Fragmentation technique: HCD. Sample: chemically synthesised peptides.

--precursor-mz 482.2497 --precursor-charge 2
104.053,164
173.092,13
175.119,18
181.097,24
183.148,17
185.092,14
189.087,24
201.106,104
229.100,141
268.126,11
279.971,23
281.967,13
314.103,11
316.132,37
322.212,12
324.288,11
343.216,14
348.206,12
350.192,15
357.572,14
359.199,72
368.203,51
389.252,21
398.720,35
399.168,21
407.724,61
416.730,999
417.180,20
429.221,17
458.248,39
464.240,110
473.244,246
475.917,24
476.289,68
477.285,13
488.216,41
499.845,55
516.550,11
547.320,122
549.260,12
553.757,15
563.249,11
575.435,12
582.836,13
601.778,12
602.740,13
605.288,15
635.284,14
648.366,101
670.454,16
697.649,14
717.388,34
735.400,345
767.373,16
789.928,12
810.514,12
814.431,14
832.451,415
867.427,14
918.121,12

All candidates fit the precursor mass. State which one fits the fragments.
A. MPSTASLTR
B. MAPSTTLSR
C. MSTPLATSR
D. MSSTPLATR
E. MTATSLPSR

A - MPSTASLTR. Matched b and y ions stand at 12 for A, 5 for B, 5 for C, 3 for D and 5 for E.

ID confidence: 99%
Peaks accounted for: immonium M 104.05; int(TA) 173.09; y1 175.12; int(PS) 185.09; int(ST) 189.09; a2 201.11; b2 229.10; b3 316.13; y7-H2O++ 359.20; y7++ 368.20; y3 389.25; b4-H2O 399.17; y8-H2O++ 407.72; y8++ 416.73; b4 417.18; p-H2O++ 473.24; b5 488.22; y5 547.32; y6 648.37; y7-H2O 717.39; y7 735.40; y8 832.45